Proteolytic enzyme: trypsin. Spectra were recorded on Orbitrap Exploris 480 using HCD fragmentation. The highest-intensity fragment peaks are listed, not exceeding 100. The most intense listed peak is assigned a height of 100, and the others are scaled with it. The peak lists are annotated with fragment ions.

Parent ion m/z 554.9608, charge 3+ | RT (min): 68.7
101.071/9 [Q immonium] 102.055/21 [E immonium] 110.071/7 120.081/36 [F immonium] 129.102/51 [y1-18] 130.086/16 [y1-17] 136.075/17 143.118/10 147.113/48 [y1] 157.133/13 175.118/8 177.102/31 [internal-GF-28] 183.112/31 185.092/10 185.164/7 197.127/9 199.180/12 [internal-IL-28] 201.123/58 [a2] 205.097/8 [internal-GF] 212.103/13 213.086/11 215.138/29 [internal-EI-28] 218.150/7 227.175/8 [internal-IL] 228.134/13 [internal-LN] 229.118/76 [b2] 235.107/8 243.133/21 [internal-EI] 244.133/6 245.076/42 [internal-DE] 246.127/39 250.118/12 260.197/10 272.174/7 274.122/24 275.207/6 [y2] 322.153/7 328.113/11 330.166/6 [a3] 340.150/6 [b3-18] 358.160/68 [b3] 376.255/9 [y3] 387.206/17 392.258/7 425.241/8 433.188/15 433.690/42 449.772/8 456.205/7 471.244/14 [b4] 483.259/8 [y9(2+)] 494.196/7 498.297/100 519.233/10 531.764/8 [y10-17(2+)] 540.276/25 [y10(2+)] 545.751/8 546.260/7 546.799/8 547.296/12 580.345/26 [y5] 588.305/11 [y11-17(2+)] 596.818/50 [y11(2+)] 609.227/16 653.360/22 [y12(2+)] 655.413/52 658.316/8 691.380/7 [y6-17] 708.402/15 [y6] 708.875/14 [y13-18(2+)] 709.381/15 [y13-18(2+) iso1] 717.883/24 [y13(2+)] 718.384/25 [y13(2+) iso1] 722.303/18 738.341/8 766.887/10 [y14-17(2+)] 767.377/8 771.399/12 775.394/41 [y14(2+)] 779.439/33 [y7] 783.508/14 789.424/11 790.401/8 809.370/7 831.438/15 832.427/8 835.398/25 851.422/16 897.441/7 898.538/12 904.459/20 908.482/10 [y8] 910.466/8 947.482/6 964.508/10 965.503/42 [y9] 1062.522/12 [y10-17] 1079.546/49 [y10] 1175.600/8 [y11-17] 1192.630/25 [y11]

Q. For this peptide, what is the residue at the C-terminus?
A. Lysine, K.

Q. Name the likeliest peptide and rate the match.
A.
#1 LDEILNGEAQGFTKK [almost certain, 99%]